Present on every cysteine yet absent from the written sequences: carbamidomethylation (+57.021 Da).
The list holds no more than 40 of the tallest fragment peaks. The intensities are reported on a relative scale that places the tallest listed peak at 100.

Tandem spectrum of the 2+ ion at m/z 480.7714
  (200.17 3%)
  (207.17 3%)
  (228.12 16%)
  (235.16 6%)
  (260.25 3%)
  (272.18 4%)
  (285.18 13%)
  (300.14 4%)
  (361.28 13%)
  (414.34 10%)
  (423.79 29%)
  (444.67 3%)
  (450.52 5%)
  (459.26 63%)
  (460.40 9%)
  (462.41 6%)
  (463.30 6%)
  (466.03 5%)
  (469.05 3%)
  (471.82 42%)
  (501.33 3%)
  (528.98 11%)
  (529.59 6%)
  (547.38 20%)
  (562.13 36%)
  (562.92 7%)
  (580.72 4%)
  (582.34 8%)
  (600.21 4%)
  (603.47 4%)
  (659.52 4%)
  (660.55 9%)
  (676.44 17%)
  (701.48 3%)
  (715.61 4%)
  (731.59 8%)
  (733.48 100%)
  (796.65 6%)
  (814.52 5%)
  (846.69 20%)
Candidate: [Carbamyl]-AIGESVTLK
Confidence in the match: 85%
Runners-up: none close
Modified residues: carbamylation on the N-terminus
Error: -0.5 ppm
Share of listed intensity explained: 60%
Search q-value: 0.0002
From protein: Aspartate--tRNA(Asp/Asn) ligase (aspS, O32038)
Location: 15-23
Taxon: Bacillus subtilis
Measured neutral mass: 959.528 Da
Ions assigned:
* 733.48 = y7
* 471.82 = parent-H2O²⁺
* 423.79 = y8²⁺
* 547.38 = y5
* 846.69 = y8
* 676.44 = y6
* 228.12 = b2
* 285.18 = b3
* 361.28 = y3
* 414.34 = b4
* 460.40 = y4
* 582.34 = b6-H2O
* 814.52 = b8
* 600.21 = b6
* 200.17 = a2
* 260.25 = y2
* 501.33 = b5
* 701.48 = b7

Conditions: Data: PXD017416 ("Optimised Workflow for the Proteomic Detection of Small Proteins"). Source species: Bacillus subtilis subsp. subtilis str. 168. Experimental condition: strain: 168 trp+; material: cells; extract: Lys-C digest; method: LTQ Orbitrap Elite, CID. Peptides were fragmented with CID. Fragment m/z values are accurate only to about 0.5.